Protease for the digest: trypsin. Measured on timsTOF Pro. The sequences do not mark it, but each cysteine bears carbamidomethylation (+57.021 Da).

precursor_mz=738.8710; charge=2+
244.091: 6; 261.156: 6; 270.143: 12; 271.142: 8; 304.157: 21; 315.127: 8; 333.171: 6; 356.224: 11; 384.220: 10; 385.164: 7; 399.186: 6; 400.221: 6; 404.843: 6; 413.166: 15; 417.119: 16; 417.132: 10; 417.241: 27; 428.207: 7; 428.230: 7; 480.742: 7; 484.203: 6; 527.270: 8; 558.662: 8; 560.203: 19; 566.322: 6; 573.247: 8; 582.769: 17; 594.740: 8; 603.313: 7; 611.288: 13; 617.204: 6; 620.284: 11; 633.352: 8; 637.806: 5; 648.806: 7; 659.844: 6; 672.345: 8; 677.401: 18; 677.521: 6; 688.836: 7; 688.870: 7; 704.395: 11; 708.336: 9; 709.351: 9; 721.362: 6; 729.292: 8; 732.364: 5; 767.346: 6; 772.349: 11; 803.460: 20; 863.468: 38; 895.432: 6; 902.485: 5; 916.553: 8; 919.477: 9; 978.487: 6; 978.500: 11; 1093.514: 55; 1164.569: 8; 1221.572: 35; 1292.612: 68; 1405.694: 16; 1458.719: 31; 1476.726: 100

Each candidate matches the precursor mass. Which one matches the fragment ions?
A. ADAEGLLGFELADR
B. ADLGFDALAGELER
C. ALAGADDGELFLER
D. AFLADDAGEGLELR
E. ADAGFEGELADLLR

C, which is ALAGADDGELFLER. Totals of matched b and y ions: 2 for A, 4 for B, 13 for C, 2 for D and 2 for E.

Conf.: very strong
Fragment annotation: 244.091 -> internal GAD, 304.157 -> y2, 315.127 -> internal AGAD, 384.220 -> b5, 400.221 -> y3-NH3, 417.241 -> y3, 480.742 -> y8-H2O^2, 582.769 -> y10^2, 611.288 -> y11^2, 637.806 -> y12-H2O^2, 677.401 -> y5, 863.468 -> y7, 895.432 -> b10-H2O, 978.487 -> y8, 1093.514 -> y9, 1164.569 -> y10, 1221.572 -> y11, 1292.612 -> y12, 1405.694 -> y13, 1476.726 -> p